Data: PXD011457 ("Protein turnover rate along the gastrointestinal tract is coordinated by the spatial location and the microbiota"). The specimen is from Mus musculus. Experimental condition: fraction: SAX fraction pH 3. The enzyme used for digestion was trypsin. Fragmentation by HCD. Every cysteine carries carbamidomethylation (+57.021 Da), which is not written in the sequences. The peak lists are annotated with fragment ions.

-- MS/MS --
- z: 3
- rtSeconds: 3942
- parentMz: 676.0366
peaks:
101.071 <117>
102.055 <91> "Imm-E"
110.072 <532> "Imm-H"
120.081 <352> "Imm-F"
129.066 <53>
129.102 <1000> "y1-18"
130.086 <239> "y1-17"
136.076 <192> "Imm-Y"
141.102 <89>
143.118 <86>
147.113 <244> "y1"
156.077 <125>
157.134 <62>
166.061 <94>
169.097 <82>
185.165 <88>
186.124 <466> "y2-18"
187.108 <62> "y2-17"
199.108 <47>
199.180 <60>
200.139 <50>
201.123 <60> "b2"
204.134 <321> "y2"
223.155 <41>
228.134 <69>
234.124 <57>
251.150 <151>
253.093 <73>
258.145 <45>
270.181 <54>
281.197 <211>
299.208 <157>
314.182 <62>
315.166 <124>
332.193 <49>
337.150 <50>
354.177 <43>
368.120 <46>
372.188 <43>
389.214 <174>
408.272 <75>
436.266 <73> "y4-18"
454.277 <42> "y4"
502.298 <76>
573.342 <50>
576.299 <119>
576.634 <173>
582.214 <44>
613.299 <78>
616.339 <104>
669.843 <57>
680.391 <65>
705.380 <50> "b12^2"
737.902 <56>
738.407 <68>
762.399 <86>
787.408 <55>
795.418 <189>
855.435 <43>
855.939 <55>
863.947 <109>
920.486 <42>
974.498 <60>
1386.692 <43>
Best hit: SLLARIFHDRAEYLHGK
Certainty: good, 90%
Intensity explained: 48%; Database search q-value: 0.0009; Protein's organism: Mus musculus; Precursor neutral mass: 2025.088 Da; Stretches of unproven order: S1-L2, L3-E12, L14-H15